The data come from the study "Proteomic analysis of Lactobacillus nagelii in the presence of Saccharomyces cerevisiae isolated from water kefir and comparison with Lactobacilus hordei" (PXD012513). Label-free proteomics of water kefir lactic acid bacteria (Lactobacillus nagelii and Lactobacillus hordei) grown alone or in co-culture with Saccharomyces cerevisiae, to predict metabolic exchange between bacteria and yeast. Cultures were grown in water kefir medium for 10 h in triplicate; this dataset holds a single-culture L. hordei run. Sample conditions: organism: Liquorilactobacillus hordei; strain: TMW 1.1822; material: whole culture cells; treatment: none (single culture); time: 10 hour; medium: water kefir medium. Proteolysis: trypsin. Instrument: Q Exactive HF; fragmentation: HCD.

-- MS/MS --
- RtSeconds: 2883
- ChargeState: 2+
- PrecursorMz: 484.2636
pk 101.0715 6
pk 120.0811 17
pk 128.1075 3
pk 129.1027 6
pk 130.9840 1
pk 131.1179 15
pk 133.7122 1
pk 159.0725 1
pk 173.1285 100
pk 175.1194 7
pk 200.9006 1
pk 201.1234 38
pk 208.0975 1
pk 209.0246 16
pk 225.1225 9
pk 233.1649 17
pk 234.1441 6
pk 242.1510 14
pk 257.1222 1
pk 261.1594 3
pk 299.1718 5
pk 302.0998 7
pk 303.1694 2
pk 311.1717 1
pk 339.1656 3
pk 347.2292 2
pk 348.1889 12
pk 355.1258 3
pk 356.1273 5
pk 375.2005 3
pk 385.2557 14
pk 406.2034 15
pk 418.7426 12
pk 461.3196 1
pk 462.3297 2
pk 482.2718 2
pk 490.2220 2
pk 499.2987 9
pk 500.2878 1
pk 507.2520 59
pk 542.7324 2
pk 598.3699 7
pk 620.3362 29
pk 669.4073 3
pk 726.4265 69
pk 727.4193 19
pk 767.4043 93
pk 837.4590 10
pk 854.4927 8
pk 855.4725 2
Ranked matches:
* TVFITGSSR | 0.99
Elemental formula: C42H70N12O14
Calculated monoisotopic mass: 966.5134 Da
Precursor mass error: -0.8 ppm
Bonds covered: 5 of 8
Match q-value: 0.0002
Measured neutral mass: 966.513 Da
Order not shown by the fragments: T1-V2, G6-S8
Fragment ions:
  173.1285 a2
  767.4043 y7
  507.2520 y5
  201.1234 b2
  620.3362 y6
  233.1649 int FI-CO
  120.0811 immonium F
  406.2034 y4
  348.1889 b3
  175.1194 y1
  261.1594 int FI
  375.2005 y7-H2O^2
  490.2220 y5-NH3